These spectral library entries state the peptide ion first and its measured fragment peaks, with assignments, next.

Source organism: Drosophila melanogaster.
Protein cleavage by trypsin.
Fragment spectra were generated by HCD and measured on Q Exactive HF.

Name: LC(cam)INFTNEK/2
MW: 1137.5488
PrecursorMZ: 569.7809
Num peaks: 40
84.0451 11 imm E-H2O
84.0813 11 imm K-NH3
86.0969 100 imm L/I
87.0557 4 imm N
101.0711 7
102.0551 7 imm E
110.0714 11
120.0811 17 imm F
129.1026 16 y1-H2O+
130.0861 10 y1-NH3+
131.1179 34
143.1180 11
147.1124 14 y1+
157.1332 10
173.1284 19
175.1196 12
183.1120 3
187.1074 9
201.1223 6
216.0969 4 int TN
220.2370 14
220.2638 6
228.1335 7 int IN
233.1637 4
244.0917 4 int NE
246.1266 24 y4++
248.1592 6
257.0966 11
262.1172 6 int NF
274.1216 36 b2+
285.1344 6
295.1390 6
297.1541 8
390.1952 8 y3+
491.2489 11 y4+
638.3107 11 y5+
752.3547 24 y6+
865.4376 24 y7+
868.4202 4
1025.4731 7 y8+
Assignment confidence: firm